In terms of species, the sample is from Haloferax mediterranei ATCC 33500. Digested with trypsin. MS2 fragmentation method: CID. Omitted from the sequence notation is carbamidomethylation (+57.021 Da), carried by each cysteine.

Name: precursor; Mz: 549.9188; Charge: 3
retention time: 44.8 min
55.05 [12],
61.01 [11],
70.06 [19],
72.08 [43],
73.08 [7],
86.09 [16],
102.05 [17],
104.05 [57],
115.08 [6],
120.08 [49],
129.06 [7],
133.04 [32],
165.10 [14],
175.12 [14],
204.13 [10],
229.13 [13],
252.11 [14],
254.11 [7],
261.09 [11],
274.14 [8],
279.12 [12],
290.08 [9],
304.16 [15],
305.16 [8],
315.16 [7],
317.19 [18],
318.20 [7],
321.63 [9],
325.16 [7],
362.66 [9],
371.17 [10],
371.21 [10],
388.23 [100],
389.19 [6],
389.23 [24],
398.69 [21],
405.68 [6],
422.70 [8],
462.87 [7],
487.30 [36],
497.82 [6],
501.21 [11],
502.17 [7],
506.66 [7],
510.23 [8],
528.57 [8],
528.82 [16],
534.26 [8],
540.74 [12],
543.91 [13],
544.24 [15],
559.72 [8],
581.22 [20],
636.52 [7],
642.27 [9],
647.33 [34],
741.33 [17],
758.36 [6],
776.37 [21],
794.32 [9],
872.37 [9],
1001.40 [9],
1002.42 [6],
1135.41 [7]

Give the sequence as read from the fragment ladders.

The neutral mass of the precursor (m/z 549.9188, 3+) is 1646.735 Da.

Start at 19.018 (water plus a proton) and follow the y series from the C-terminus:
y1 175.12: +156.10 = R
y3 317.19: +142.07 = tentatively A + A
y4 388.23: +71.04 = A
y5 487.30: +99.07 = V
y6 647.33: +160.03 = C(+57.02)
y7 776.37: +129.04 = E
MH+ minus the last y ion: 871.37 = unidentified residues

b-ion ladder, read starting at the N-terminus, from a single proton (1.007):
b? 642.27: +641.26 = unidentified residues
b? 741.33: +99.06 = V
b? 872.37: +131.04 = M
b? 1001.40: +129.03 = E

Result: {641.26}VMECVA{142.07}R, incomplete where a mass is shown.

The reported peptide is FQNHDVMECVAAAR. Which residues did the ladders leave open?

Gap 641.26 -> FQNHD (641.256)
Gap 142.07 -> AA (142.074)
Total: 1646.729 Da calculated, 1646.735 Da from the precursor.

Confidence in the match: secure, 99%
Identified fragments:
y1: 175.12
y3: 317.19
y4: 388.23
y5: 487.30
y6: 647.33
y7: 776.37
b5: 642.27
b5²⁺: 321.63
b6: 741.33
b6²⁺: 371.17
b7: 872.37
b8: 1001.40
b8²⁺: 501.21
b9²⁺: 581.22
y2-NH3: 229.13
y4-NH3: 371.21
y7-H2O: 758.36
b6-NH3²⁺: 362.66
parent-H2O³⁺: 543.91
parent-NH3³⁺: 544.24
int NH: 252.11
int ME: 261.09
imm V: 72.08
imm E: 102.05
imm M: 104.05
imm F: 120.08
imm C(cam): 133.04
imm V isotope: 73.08